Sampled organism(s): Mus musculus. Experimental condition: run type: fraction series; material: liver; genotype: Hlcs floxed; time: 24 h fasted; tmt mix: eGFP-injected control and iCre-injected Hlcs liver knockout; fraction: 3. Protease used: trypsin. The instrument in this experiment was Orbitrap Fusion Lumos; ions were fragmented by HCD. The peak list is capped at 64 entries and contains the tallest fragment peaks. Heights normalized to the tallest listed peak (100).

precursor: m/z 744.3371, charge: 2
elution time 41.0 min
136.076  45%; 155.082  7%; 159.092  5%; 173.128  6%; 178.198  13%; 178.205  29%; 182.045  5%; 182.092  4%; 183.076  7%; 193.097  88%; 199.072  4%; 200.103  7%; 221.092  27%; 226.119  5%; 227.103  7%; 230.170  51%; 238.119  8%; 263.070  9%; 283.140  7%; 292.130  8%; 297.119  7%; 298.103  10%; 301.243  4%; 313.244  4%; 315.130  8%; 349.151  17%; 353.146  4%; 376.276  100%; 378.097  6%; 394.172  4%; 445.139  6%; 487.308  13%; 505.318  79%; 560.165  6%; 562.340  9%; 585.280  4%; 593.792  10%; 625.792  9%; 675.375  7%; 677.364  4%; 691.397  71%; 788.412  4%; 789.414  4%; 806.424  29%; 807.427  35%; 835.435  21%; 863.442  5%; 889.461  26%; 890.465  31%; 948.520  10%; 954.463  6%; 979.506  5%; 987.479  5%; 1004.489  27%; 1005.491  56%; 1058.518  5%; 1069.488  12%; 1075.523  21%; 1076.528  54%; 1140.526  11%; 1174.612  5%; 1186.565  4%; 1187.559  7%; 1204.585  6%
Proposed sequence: GYQADM[Oxidation]DWEK[TMT6plex] (confidence 99%)
PTMs: oxidation on M6 and a TMT 6/10/11-plex tag on K10 | Molecular formula: C62[13C]4H95N14[15N]O22S | Precursor mass error: -0.3 ppm | Matched intensity: 58% | Backbone bonds with an ion: 6 of 9 | Protein match: Aldehyde oxidase 3 (Aox3, G3X982) | Position in protein: 1140-1149 | Precursor neutral mass: 1486.660 Da
Interpreted peaks: 136.076: imm Y | 159.092: imm W | 193.097: a(2) | 200.103: QA internal | 221.092: b(2) | 230.170: tag ion | 263.070: DM[Oxidation] internal | 292.130: YQ internal | 315.130: QAD internal | 349.151: b(3) | 376.276: y(1) | 378.097: DM[Oxidation]D internal | 487.308: y(2)-H2O | 505.318: y(2) | 691.397: y(3) | 788.412: y(4)-H2O | 806.424: y(4) | 889.461: y(5)-CH4SO | 1004.489: y(6)-CH4SO | 1075.523: y(7)-CH4SO